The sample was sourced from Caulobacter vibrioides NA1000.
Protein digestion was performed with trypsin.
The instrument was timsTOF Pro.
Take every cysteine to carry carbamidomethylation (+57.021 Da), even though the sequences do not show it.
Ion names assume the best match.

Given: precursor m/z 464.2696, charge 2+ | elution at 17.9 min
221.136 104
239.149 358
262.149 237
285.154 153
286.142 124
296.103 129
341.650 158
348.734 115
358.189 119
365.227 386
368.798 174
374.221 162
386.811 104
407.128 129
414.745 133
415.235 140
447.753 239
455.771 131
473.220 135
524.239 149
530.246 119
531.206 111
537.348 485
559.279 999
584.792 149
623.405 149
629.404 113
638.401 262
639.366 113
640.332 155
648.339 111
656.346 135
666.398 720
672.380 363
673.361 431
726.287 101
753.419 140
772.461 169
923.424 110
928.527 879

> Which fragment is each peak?
262.149: y2 +SR; 559.279: y5 +PAE; 537.348: b5; 666.398: b6 +E; 753.419: b7 +S; 239.149: b2-NH3

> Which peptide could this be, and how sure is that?
VRLPAESR (0.99)

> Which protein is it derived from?
Cation/multidrug efflux pump AcrB (acrB, A0A0H3CCS3), residues 757 to 764.

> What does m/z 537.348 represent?
m/z 537.348 is assigned as b5, that is, the first 5 residues (VRLPA), charge 1+.

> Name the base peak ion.
The ion y5 gives the peak at m/z 559.279; it corresponds to the last 5 residues (PAESR), charge 1+.

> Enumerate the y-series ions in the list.
y2 and y5.